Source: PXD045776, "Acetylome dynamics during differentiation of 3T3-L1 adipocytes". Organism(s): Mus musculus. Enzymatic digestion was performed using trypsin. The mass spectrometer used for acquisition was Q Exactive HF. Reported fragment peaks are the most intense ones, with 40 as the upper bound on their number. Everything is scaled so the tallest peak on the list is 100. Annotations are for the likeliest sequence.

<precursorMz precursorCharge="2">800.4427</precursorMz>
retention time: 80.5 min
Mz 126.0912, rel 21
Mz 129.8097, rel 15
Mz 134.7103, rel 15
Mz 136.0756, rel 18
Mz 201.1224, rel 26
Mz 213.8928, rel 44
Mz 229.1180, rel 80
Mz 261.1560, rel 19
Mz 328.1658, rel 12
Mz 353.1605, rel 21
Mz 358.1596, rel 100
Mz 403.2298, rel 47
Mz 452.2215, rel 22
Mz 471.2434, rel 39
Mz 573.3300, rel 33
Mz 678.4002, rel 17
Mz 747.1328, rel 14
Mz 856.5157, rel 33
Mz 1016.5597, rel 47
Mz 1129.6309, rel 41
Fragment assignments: 358.1596 is b3 | 229.1180 is b2 | 403.2298 is y5 | 1016.5597 is y10 | 1129.6309 is y11 | 471.2434 is b4 | 573.3300 is y6 | 856.5157 is y9 | 201.1224 is a2 | 126.0912 is K(ac)-17 immonium
First choice: VEEIIC(+57.02)GLIK(+42.01)GGAAK, probability 99%
Modifications: carbamidomethylation on C6 and acetylation on K10
Monoisotopic mass: 1598.8702 Da
Error: +0.4 ppm
Share of listed intensity explained: 70%
Bond coverage: 7 of 14
Measured neutral mass: 1598.871 Da
Stretches of unproven order: V1-E2, G7-I9, G11-K15